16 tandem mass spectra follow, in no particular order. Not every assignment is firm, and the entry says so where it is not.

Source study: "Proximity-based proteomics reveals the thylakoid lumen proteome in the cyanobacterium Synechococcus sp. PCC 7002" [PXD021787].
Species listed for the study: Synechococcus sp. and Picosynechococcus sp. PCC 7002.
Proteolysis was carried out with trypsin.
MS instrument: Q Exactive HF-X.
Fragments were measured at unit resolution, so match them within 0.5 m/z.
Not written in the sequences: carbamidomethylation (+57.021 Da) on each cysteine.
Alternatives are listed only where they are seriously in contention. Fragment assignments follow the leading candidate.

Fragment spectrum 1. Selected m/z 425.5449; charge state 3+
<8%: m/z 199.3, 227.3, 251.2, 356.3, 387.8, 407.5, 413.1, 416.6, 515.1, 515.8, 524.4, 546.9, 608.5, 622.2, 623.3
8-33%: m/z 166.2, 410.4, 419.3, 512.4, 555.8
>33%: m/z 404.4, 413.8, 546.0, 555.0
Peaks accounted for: -
Best candidate: no reliable match

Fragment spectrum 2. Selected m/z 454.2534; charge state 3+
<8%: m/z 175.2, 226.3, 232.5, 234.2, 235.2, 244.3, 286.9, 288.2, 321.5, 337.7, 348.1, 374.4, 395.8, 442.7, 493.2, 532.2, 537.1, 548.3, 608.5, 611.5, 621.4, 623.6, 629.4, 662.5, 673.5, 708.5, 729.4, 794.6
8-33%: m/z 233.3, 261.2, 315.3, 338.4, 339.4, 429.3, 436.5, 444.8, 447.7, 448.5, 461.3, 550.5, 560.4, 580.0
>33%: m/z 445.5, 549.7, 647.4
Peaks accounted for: -
Best candidate: no confident match

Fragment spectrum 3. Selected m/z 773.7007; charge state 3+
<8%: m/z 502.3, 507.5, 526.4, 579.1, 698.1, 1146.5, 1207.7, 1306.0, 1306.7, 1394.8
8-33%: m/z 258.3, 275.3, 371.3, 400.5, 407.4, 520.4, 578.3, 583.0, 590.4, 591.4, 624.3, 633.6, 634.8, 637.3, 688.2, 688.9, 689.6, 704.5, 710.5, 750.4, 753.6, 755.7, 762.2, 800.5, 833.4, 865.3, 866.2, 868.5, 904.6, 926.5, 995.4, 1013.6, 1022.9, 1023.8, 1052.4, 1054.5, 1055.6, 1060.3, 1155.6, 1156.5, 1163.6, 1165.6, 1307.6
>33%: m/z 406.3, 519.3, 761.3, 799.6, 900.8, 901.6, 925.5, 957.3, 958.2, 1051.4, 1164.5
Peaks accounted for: -
Best candidate: unidentified

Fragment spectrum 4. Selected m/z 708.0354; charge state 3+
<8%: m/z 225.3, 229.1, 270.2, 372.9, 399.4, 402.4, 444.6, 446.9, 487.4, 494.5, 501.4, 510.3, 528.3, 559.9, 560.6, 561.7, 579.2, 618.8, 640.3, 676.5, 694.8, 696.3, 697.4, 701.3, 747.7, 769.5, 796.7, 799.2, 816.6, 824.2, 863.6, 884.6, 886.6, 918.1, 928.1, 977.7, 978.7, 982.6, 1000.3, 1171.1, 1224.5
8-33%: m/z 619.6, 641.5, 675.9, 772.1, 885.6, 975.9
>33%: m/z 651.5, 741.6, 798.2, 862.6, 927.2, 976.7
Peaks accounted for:
| m/z | ion |
|---|---|
| 619.6 | y10^2 |
| 675.9 | y11^2 |
| 741.6 | y12^2 |
| 798.2 | y13^2 |
| 862.6 | y14^2 |
| 927.2 | y15^2 |
| 976.7 | y16^2 |
| 651.5 | y16^3 |
| 270.2 | b3 |
| 399.4 | b4 |
| 528.3 | b5 |
| 641.5 | b6 |
| 772.1 | b7 |
| 885.6 | b8 |
| 918.1 | y15-H2O^2 |
| 510.3 | b5-H2O |
| 886.6 | b8 iso1 |
Best candidate: GIVEELMLDVMYELPSRK
Confidence: high
Could also be: none
Mods: none
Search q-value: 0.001
Order not shown by the fragments: G1-I2, D9-K18

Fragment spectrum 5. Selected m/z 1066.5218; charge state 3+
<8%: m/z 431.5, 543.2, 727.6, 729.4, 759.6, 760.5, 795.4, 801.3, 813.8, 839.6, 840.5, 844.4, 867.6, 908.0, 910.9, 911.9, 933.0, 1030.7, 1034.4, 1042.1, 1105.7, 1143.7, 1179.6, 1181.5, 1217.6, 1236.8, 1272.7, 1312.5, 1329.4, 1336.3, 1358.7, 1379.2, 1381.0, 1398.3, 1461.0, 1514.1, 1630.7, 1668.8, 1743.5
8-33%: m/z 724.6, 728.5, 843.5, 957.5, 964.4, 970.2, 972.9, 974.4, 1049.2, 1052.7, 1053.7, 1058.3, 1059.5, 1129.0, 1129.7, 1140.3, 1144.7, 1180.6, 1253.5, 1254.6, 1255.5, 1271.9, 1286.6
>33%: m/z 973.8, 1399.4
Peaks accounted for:
| m/z | ion |
|---|---|
| 728.5 | y6 |
| 843.5 | y7 |
| 957.5 | y8 |
| 1058.3 | y9 |
| 972.9 | y18^2 |
| 1179.6 | y22^2 |
| 1271.9 | y24^2 |
| 840.5 | b8 |
| 1140.3 | b11 |
| 1253.5 | b12 |
| 933.0 | b19-H2O^2 |
| 964.4 | y18-NH3^2 or y18-H2O^2 |
| 729.4 | y6 iso1 |
| 844.4 | y7 iso1 |
| 1059.5 | y9 iso1 |
Best candidate: DLDQAIALANDIPFGLGASAWTNDPAEQQR
Confidence: fairly high
Could also be: none
Mods: none
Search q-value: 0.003
Order not shown by the fragments: D1-I6, A7-L8, A9-D11, P13-W21, P25-R30

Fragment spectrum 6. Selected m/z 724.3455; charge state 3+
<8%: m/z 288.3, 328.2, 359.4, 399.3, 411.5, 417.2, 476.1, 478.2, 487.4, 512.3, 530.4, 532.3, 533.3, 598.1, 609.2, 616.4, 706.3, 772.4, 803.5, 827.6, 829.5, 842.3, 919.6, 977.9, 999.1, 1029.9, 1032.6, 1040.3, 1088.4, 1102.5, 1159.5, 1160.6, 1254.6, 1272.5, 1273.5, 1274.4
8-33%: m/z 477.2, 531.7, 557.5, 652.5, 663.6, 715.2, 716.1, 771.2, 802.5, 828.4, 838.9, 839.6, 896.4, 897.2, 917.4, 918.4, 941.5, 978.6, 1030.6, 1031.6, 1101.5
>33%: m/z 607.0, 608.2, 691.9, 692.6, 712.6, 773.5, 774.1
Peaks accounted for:
| m/z | ion |
|---|---|
| 530.4 | y4 |
| 557.5 | y9^2 |
| 607.0 | y10^2 |
| 663.6 | y11^2 |
| 691.9 | y12^2 |
| 773.5 | y13^2 |
| 838.9 | y14^2 |
| 896.4 | y15^2 |
| 652.5 | y16^3 |
| 999.1 | b17^2 |
| 512.3 | y4-H2O |
| 477.2 | b4-H2O |
| 771.2 | b6-H2O |
| 828.4 | b7-H2O |
| 941.5 | b8-H2O |
| 478.2 | b4-H2O iso1 |
| 772.4 | b6-H2O iso1 |
| 829.5 | b7-H2O iso1 |
Best candidate: ESYDMYGIVYEGHPNLKR
Confidence: high
Could also be: none
Mods: none
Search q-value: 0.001
Order not shown by the fragments: E1-S2, Y10-P14, N15-K17

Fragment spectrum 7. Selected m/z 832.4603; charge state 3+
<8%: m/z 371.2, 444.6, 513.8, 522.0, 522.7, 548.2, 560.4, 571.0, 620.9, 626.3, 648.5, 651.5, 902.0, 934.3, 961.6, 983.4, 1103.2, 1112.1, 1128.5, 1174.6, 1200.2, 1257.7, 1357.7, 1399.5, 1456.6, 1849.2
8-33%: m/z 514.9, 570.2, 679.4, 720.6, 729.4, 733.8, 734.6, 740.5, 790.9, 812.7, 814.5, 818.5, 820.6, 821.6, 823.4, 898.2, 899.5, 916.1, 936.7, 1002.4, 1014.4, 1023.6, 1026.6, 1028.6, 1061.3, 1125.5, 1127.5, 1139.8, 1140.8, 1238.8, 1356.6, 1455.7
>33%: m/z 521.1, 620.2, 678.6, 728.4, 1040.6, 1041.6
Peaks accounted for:
| m/z | ion |
|---|---|
| 1040.6 | y10 |
| 521.1 | y10^2 |
| 1139.8 | y11 |
| 570.2 | y11^2 |
| 1238.8 | y12 |
| 620.2 | y12^2 |
| 734.6 | y15^2 |
| 790.9 | y16^2 |
| 983.4 | y20^2 |
| 1125.5 | y23^2 |
| 1028.6 | b10 |
| 514.9 | b10^2 |
| 1257.7 | b13 |
| 1356.6 | b14 |
| 678.6 | b14^2 |
| 1455.7 | b15 |
| 728.4 | b15^2 |
| 898.2 | b18^2 |
| 1026.6 | b21^2 |
| 626.3 | y6-H2O |
| 1023.6 | y10-NH3 |
| 1041.6 | y10 iso1 |
| 1140.8 | y11 iso1 |
| 1357.7 | b14 iso1 |
| 1456.6 | b15 iso1 |
Best candidate: MNLGDTIVAIASAVVPNQGSIGIVR
Confidence: fairly high
Could also be: none
Mods: none
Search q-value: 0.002
Order not shown by the fragments: M1-N2, L3-D5, T6-A9, A11-A13, P16-Q18, G19-I21, G22-R25

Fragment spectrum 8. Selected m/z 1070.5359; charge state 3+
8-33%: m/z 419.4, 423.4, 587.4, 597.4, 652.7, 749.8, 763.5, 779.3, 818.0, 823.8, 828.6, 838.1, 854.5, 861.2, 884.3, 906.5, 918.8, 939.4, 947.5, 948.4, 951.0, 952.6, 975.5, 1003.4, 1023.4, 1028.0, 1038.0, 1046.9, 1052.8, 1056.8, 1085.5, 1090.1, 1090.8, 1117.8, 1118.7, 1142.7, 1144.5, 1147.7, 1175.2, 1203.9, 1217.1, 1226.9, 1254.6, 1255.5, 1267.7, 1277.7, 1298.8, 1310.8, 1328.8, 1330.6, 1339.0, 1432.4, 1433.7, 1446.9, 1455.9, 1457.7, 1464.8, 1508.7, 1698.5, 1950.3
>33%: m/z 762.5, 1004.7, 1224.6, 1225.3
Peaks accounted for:
| m/z | ion |
|---|---|
| 423.4 | y3 |
| 762.5 | y6 |
| 918.8 | y8 |
| 975.5 | y9 |
| 1090.8 | y10 |
| 1203.9 | y11 |
| 1046.9 | y20^2 |
| 1310.8 | y25^2 |
| 1118.7 | b10 |
| 947.5 | b18^2 |
| 1175.2 | b23^2 |
| 1224.6 | b24^2 |
| 1298.8 | y12-H2O |
| 818.0 | b15-H2O^2 |
| 1464.8 | a14 |
| 763.5 | y6 iso1 |
Best candidate: IAYLECPTGIAGDMCLGALIDGGVPLEYLK
Confidence: fairly high
Could also be: none
Mods: only the fixed ones
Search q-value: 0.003
Order not shown by the fragments: I1-E5, C6-I10, A11-A18, P25-E27, Y28-K30

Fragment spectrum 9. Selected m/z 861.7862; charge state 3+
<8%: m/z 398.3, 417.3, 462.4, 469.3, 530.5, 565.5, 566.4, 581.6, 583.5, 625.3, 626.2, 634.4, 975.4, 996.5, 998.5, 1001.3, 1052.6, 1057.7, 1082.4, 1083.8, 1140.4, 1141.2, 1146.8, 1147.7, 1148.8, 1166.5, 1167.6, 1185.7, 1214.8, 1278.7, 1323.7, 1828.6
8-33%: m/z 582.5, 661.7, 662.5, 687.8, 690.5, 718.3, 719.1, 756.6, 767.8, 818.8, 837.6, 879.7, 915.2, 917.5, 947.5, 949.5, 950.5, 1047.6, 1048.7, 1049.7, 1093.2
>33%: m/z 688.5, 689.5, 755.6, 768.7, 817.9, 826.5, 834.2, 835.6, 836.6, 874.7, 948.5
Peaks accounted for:
| m/z | ion |
|---|---|
| 417.3 | y3 |
| 530.5 | y4 |
| 755.6 | y6 |
| 826.5 | y7 |
| 1214.8 | y10 |
| 834.2 | y15^2 |
| 975.4 | y18^2 |
| 917.5 | b8 |
| 1185.7 | b11 |
| 879.7 | b16^2 |
| 915.2 | b17^2 |
| 469.3 | b4-H2O |
| 996.5 | b9-H2O |
| 756.6 | y6 iso1 |
Best candidate: CQVVFLGLPNGLACDLAPQLIER
Confidence: fairly high
Could also be: none
Mods: only the fixed ones
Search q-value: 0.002
Order not shown by the fragments: C1-F5, L6-L8, P9-G11, L12-A13, C14-L16, P18-Q19, I21-R23

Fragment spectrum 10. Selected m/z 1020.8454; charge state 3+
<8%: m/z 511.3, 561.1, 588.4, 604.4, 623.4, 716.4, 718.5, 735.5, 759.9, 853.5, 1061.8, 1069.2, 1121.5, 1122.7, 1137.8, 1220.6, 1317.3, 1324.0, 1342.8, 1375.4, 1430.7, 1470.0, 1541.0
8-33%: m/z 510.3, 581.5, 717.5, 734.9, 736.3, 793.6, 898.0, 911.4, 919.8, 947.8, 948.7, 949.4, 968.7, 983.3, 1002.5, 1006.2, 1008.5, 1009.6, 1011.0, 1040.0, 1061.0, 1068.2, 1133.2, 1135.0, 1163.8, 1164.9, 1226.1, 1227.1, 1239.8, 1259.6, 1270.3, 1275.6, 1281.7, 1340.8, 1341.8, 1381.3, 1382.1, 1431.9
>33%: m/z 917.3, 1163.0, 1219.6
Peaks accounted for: -
Best candidate: none found

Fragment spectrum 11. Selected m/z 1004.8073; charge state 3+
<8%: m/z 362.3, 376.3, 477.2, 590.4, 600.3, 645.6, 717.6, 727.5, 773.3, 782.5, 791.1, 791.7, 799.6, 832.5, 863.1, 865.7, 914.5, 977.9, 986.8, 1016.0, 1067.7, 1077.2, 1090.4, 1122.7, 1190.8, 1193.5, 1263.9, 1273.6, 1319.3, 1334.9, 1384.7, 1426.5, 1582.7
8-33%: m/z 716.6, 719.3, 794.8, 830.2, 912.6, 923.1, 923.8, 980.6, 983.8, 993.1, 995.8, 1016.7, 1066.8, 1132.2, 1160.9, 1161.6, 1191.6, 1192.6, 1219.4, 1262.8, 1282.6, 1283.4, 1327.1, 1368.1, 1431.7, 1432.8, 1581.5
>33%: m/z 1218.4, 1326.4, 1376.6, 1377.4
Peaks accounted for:
| m/z | ion |
|---|---|
| 376.3 | y3 |
| 590.4 | y5 |
| 719.3 | y6 |
| 832.5 | y7 |
| 1334.9 | y11 |
| 1431.7 | y12 |
| 716.6 | y12^2 |
| 794.8 | y13^2 |
| 830.2 | y14^2 |
| 923.1 | y15^2 |
| 980.6 | y16^2 |
| 1016.0 | y17^2 |
| 1066.8 | y18^2 |
| 1132.2 | y19^2 |
| 1160.9 | y20^2 |
| 1218.4 | y21^2 |
| 1282.6 | y22^2 |
| 1326.4 | y23^2 |
| 1376.6 | y24^2 |
| 362.3 | b3 |
| 1581.5 | b14 |
| 1262.8 | b22^2 |
| 1319.3 | b23^2 |
| 1273.6 | y22-H2O^2 |
| 1432.8 | y12 iso1 |
| 1582.7 | b14 iso1 |
Best candidate: M[Oxidation]ITSEDGMTADWARPPYELLETISNR
Confidence: high
Could also be: none
Mods: oxidation on M1
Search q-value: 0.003
Order not shown by the fragments: M1-I2, P16-L19, S24-R26

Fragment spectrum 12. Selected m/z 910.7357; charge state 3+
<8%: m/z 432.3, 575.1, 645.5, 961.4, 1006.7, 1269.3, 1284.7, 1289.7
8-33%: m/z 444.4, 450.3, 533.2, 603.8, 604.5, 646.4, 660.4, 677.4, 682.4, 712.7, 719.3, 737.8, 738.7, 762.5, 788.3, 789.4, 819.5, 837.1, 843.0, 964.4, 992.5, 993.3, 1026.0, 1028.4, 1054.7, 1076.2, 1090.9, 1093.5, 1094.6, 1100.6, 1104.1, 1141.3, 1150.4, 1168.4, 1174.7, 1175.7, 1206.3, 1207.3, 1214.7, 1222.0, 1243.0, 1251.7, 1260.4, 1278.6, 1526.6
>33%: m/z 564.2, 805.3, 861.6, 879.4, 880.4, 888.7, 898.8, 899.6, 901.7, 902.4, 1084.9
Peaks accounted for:
| m/z | ion |
|---|---|
| 432.3 | y3 |
| 533.2 | y4 |
| 719.3 | y6 |
| 879.4 | y7 |
| 992.5 | y8 |
| 1093.5 | y9 |
| 1207.3 | y10 |
| 843.0 | y21^3 |
| 1289.7 | b11 |
| 762.5 | b13^2 |
| 819.5 | b14^2 |
| 1006.7 | b17^2 |
| 1150.4 | b20^2 |
| 1278.6 | b22^2 |
| 604.5 | y10^2 or y5 |
| 880.4 | y7 iso1 |
| 993.3 | y8 iso1 |
Best candidate: FGPTEINDHFMSFNTICDATQER
Confidence: high
Could also be: none
Mods: only the fixed ones
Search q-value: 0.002
Order not shown by the fragments: F1-G2, P3-M11, S12-F13, D18-A19, Q21-E22

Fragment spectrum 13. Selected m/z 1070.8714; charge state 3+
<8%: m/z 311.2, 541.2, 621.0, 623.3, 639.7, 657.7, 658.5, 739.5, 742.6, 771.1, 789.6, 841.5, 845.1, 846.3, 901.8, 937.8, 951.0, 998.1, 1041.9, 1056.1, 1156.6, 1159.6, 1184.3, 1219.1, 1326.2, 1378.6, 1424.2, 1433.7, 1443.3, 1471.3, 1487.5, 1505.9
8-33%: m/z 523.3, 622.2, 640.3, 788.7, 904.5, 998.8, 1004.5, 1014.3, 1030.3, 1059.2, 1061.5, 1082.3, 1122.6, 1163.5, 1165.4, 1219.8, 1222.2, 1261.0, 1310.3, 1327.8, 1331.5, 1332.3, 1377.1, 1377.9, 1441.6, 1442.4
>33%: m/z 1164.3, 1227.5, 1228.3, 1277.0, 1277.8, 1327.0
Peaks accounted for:
| m/z | ion |
|---|---|
| 742.6 | y6 |
| 841.5 | y7 |
| 788.7 | y13^2 |
| 845.1 | y14^2 |
| 951.0 | y16^2 |
| 1082.3 | y18^2 |
| 1163.5 | y19^2 |
| 1227.5 | y20^2 |
| 1277.0 | y21^2 |
| 1327.0 | y22^2 |
| 1377.1 | y23^2 |
| 1441.6 | y24^2 |
| 1505.9 | y25^2 |
| 1004.5 | y25^3 |
| 658.5 | b6 |
| 311.2 | b3-H2O |
| 541.2 | b5-H2O |
| 640.3 | b6-H2O |
| 739.5 | b7-H2O |
| 1030.3 | b9-H2O |
Best candidate: EAQETVVQYFDVLITEM[Oxidation]QTQVPNDKLR
Confidence: high
Could also be: none
Mods: oxidation on M17
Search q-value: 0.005
Order not shown by the fragments: E1-A2, F10-D11, V12-L13, T15-Q20, P22-R27

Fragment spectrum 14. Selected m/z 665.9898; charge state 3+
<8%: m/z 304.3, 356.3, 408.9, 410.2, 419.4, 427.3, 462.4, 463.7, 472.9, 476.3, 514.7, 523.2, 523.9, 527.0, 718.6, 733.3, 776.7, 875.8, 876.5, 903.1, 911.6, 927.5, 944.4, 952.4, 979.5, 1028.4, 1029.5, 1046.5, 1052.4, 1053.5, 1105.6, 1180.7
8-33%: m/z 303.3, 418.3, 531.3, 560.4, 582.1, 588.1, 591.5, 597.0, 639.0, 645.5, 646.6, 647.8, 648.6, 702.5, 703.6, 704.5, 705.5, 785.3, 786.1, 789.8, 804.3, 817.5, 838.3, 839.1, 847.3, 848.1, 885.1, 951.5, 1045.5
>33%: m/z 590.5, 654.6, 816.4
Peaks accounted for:
| m/z | ion |
|---|---|
| 303.3 | y2 |
| 418.3 | y3 |
| 531.3 | y4 |
| 645.5 | y5 |
| 702.5 | y6 |
| 816.4 | y7 |
| 472.9 | y8^2 |
| 1045.5 | y9 |
| 597.0 | y10^2 |
| 646.6 | y11^2 |
| 785.3 | y13^2 |
| 885.1 | y15^2 |
| 356.3 | b3 |
| 427.3 | b4 |
| 590.5 | b5 |
| 705.5 | b6 |
| 951.5 | b8 |
| 476.3 | b8^2 |
| 527.0 | b9^2 |
| 1180.7 | b10 |
| 647.8 | b11^2 |
| 911.6 | b16^2 |
| 927.5 | y8-NH3 |
| 588.1 | y10-H2O^2 |
| 582.1 | b10-H2O^2 |
| 639.0 | b11-H2O^2 |
| 419.4 | y3 iso1 |
| 591.5 | b5 iso1 |
| 817.5 | y7 iso1 |
| 952.4 | b8 iso1 |
| 1046.5 | y9 iso1 |
Best candidate: VKQAYDVM[Oxidation]TQNGNLDQR
Confidence: high
Could also be: none
Mods: oxidation on M8
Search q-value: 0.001
Order not shown by the fragments: V1-K2

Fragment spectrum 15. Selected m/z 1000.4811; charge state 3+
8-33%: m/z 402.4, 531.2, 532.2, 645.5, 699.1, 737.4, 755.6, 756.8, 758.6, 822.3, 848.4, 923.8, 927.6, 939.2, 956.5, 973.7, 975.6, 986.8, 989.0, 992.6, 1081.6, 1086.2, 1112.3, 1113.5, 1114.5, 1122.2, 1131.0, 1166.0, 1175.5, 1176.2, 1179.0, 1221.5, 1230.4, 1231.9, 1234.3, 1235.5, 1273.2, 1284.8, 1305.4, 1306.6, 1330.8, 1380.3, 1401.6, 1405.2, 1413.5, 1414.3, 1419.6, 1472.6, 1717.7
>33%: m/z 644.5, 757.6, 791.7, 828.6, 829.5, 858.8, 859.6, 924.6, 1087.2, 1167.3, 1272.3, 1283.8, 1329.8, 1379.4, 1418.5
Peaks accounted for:
| m/z | ion |
|---|---|
| 402.4 | y3 |
| 531.2 | y4 |
| 644.5 | y5 |
| 757.6 | y6 |
| 828.6 | y7 |
| 927.6 | y8 |
| 1283.8 | y12 |
| 699.1 | y13^2 |
| 791.7 | y15^2 |
| 848.4 | y16^2 |
| 822.3 | b7 |
| 992.6 | b9 |
| 1418.5 | b13 |
| 858.8 | b16^2 |
| 1122.2 | b22^2 |
| 1179.0 | b23^2 |
| 1235.5 | b24^2 |
| 1413.5 | b27^2 |
| 1401.6 | b13-NH3 |
| 1305.4 | y25^2 or b12 |
| 645.5 | y5 iso1 |
| 758.6 | y6 iso1 |
| 1284.8 | y12 iso1 |
| 1419.6 | b13 iso1 |
Best candidate: CDDCVGDAVNQAIANLGNGQVALLENLR
Confidence: high
Could also be: none
Mods: only the fixed ones
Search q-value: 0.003
Order not shown by the fragments: C1-D7, A8-V9, N10-A12, A14-N15, G17-Q20, N26-L27

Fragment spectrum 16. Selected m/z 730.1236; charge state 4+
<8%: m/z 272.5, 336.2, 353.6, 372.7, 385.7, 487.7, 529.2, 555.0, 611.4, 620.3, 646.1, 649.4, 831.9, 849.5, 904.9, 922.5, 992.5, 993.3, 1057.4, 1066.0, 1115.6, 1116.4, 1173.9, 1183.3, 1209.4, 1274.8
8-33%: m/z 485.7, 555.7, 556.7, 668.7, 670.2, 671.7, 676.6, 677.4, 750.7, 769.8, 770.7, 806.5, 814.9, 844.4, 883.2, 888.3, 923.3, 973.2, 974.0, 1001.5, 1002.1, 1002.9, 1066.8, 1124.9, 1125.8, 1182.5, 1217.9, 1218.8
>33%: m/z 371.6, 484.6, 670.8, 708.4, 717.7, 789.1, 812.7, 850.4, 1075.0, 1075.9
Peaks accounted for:
| m/z | ion |
|---|---|
| 272.5 | y2 |
| 484.6 | y4 |
| 555.7 | y5 |
| 670.8 | y6 |
| 769.8 | y7 |
| 385.7 | y7^2 |
| 974.0 | y9 |
| 676.6 | y12^2 |
| 814.9 | y14^2 |
| 646.1 | b11^2 |
| 904.9 | b15^2 |
| 1124.9 | b19^2 |
| 1182.5 | b20^2 |
| 1217.9 | b21^2 |
| 883.2 | b23^3 |
| 831.9 | b14-H2O^2 |
| 371.6 | y3 or b3 |
| 973.2 | b16^2 or y17^2 |
| 1075.0 | b9 or b18^2 |
| 485.7 | y4 iso1 |
| 556.7 | y5 iso1 |
| 671.7 | y6 iso1 |
| 770.7 | y7 iso1 |
Best candidate: EKLPDDFQTSEYLLQHGFVDAIVPR
Confidence: fairly high
Could also be: none
Mods: none
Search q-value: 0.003
Order not shown by the fragments: E1-E11, Y12-L13, L14-Q15, G17-F18, I22-V23, P24-R25